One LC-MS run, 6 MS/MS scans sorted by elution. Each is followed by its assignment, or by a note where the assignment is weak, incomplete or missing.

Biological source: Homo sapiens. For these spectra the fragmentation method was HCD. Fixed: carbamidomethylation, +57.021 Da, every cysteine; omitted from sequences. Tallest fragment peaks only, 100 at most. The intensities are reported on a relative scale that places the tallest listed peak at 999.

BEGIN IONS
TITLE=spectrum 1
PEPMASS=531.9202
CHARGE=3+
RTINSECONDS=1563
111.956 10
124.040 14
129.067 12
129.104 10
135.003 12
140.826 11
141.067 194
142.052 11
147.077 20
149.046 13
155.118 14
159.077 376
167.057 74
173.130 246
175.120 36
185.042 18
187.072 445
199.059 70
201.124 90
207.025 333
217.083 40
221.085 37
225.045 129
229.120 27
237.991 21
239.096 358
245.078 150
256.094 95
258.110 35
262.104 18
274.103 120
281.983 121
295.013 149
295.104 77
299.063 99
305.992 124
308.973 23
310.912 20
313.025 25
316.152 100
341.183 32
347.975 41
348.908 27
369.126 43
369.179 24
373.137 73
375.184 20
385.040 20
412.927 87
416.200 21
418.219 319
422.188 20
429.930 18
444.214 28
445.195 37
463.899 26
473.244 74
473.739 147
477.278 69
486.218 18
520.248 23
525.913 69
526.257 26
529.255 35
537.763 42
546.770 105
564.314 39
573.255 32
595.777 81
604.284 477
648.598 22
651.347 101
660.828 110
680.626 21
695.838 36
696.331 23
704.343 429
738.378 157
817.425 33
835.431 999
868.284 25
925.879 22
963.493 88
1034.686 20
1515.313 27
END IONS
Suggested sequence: GESLDEQPSSSSSKR 99%
Cleavages seen: 11 of 14
Residues the ladder does not order: G1-E2, S12-K14
Assigned peaks: 175.12 (y1); 477.28 (y4); 564.31 (y5); 651.35 (y6); 738.38 (y7); 835.43 (y8); 418.22 (y8²⁺); 963.49 (y9); 546.77 (y10²⁺); 604.28 (y11²⁺); 660.83 (y12²⁺); 704.34 (y13²⁺); 187.07 (b2); 274.10 (b3); 817.43 (y8-H2O); 473.24 (y9-H2O²⁺); 473.74 (y9-NH3²⁺); 537.76 (y10-H2O²⁺); 595.78 (y11-NH3²⁺); 256.09 (b3-H2O); 369.18 (b4-H2O); 159.08 (a2); 525.91 (precursor-H2O³⁺); 173.13 (internal SL-CO); 201.12 (internal SL); 217.08 (internal ES); 229.12 (internal LD); 245.08 (internal DE); 258.11 (internal EQ); 262.10 (internal SSS); 316.15 (internal SLD); 373.14 (internal DEQ); 445.20 (internal ESLD)

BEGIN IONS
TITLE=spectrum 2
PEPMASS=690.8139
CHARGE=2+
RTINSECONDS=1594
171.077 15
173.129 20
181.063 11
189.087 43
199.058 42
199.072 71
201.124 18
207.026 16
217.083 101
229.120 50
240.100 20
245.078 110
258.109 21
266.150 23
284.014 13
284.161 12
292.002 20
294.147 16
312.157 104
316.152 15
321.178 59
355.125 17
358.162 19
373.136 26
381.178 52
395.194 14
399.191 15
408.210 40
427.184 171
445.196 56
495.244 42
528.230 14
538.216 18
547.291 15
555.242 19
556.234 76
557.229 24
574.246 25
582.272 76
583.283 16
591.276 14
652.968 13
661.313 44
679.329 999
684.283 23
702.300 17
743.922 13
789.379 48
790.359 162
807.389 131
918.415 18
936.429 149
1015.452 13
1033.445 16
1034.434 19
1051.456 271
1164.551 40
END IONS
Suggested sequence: ESLDEQPSSSSSK 99%
Cleavages seen: 9 of 12
Residues the ladder does not order: E1-S2, S11-K13
Assigned peaks: 321.18 (y3); 408.21 (y4); 495.24 (y5); 582.27 (y6); 679.33 (y7); 807.39 (y8); 936.43 (y9); 1051.46 (y10); 1164.55 (y11); 217.08 (b2); 445.20 (b4); 574.25 (b5); 702.30 (b6); 661.31 (y7-H2O); 789.38 (y8-H2O); 790.36 (y8-NH3); 395.19 (y8-H2O²⁺); 918.42 (y9-H2O); 1033.45 (y10-H2O); 1034.43 (y10-NH3); 199.07 (b2-H2O); 312.16 (b3-H2O); 427.18 (b4-H2O); 556.23 (b5-H2O); 684.28 (b6-H2O); 189.09 (a2); 173.13 (internal SL-CO); 201.12 (internal SL); 229.12 (internal LD); 240.10 (internal EQ-H2O); 245.08 (internal DE); 258.11 (internal EQ); 316.15 (internal SLD); 355.13 (internal DEQ-H2O); 358.16 (internal LDE); 373.14 (internal DEQ)

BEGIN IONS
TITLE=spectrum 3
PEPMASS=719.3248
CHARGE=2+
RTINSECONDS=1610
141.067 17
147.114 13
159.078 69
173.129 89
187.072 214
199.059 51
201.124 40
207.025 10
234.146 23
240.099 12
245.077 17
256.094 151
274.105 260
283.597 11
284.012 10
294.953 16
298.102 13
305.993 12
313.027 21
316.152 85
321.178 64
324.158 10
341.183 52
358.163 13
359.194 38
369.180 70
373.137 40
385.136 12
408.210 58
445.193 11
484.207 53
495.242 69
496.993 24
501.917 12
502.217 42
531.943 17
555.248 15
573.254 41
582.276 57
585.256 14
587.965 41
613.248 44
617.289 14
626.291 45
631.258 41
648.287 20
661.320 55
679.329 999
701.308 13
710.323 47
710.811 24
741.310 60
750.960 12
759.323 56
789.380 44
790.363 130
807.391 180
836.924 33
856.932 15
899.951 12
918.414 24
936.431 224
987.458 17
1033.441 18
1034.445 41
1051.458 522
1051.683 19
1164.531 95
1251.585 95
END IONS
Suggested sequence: GESLDEQPSSSSSK 99%
Cleavages seen: 12 of 13
Residues the ladder does not order: G1-E2
Assigned peaks: 147.11 (y1); 234.15 (y2); 321.18 (y3); 408.21 (y4); 495.24 (y5); 582.28 (y6); 679.33 (y7); 807.39 (y8); 936.43 (y9); 1051.46 (y10); 1251.59 (y12); 626.29 (y12²⁺); 187.07 (b2); 274.11 (b3); 502.22 (b5); 631.26 (b6); 759.32 (b7); 661.32 (y7-H2O); 789.38 (y8-H2O); 790.36 (y8-NH3); 918.41 (y9-H2O); 1033.44 (y10-H2O); 617.29 (y12-H2O²⁺); 256.09 (b3-H2O); 369.18 (b4-H2O); 484.21 (b5-H2O); 613.25 (b6-H2O); 741.31 (b7-H2O); 159.08 (a2); 710.32 (precursor-H2O²⁺); 710.81 (precursor-NH3²⁺); 173.13 (internal SL-CO); 201.12 (internal SL); 245.08 (internal DE); 316.15 (internal SLD); 358.16 (internal LDE); 373.14 (internal DEQ); 445.19 (internal ESLD)

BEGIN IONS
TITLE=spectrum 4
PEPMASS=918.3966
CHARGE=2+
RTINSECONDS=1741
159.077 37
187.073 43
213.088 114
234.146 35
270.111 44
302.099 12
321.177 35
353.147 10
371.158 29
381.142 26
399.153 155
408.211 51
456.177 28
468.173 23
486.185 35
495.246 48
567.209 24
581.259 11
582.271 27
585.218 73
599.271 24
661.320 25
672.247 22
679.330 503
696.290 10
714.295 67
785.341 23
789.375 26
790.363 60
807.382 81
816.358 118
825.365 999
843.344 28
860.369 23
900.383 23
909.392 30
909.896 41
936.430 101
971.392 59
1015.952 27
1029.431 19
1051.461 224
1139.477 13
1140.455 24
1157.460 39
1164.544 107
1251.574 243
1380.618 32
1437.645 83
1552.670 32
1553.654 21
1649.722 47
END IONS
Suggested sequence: GEPDGESLDEQPSSSSSK 99%
Cleavages seen: 15 of 17
Residues the ladder does not order: G1-E2, S17-K18
Assigned peaks: 234.15 (y2); 321.18 (y3); 408.21 (y4); 495.25 (y5); 582.27 (y6); 679.33 (y7); 807.38 (y8); 936.43 (y9); 1051.46 (y10); 1164.54 (y11); 1251.57 (y12); 1380.62 (y13); 1437.65 (y14); 1552.67 (y15); 1649.72 (y16); 825.37 (y16²⁺); 187.07 (b2); 399.15 (b4); 456.18 (b5); 585.22 (b6); 672.25 (b7); 785.34 (b8); 1157.46 (b11); 661.32 (y7-H2O); 789.38 (y8-H2O); 790.36 (y8-NH3); 816.36 (y16-H2O²⁺); 381.14 (b4-H2O); 567.21 (b6-H2O); 159.08 (a2); 371.16 (a4); 909.39 (precursor-H2O²⁺); 213.09 (internal PD); 270.11 (internal PDG); 302.10 (internal DGE); 486.19 (internal PDGES); 599.27 (internal PDGESL); 909.90 (precursor-H2O²⁺ 13C)

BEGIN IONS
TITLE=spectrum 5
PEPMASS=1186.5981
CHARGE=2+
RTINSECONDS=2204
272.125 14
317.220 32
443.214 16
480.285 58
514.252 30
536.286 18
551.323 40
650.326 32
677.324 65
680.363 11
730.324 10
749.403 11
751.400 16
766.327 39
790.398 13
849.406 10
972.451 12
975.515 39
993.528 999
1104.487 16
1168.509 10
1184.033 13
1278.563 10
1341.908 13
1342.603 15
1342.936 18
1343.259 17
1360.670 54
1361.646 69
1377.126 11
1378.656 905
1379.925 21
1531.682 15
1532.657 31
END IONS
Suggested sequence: EEVSSMVLTKM(ox)KEIAEAYLGK 50% / EEVSSM(ox)VLTKMKEIAEAYLGK 40%
Too few site-determining ions to place the modification firmly.
Assigned peaks under the best match: 317.22 (y3); 480.29 (y4); 551.32 (y5); 680.36 (y6); 751.40 (y7); 993.53 (y9); 749.40 (y13²⁺); 975.52 (y9-H2O); 272.13 (internal AEA); 443.21 (internal EIAE)

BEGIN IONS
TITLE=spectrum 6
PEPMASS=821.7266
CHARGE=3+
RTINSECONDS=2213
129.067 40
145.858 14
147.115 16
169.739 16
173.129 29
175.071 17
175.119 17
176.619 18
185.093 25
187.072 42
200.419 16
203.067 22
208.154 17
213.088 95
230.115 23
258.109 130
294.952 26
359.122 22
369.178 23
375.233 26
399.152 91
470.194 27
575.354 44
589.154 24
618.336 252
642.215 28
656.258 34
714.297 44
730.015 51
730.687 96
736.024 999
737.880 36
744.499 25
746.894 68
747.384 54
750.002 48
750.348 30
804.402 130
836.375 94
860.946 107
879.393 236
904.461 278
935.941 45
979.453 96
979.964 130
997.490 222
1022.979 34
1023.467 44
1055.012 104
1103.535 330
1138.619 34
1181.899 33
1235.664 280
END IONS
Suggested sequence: AGEPDGESLDEQPSSSSSKRSLLS 90%
Cleavages seen: 11 of 23
Residues the ladder does not order: A1-G2, G6-E7, E11-Q12, S14-K19, R20-S24
Assigned peaks: 575.35 (y5); 1138.62 (y11); 1235.66 (y12); 618.34 (y12²⁺); 746.89 (y14²⁺); 804.40 (y15²⁺); 860.95 (y16²⁺); 904.46 (y17²⁺); 997.49 (y19²⁺); 1055.01 (y20²⁺); 1103.54 (y21²⁺); 736.02 (y21³⁺); 129.07 (b2); 258.11 (b3); 470.19 (b5); 656.26 (b7); 737.88 (y14-H2O²⁺); 230.12 (a3); 175.07 (internal SS); 185.09 (internal PS); 187.07 (internal GE); 213.09 (internal PD); 399.15 (internal GEPD)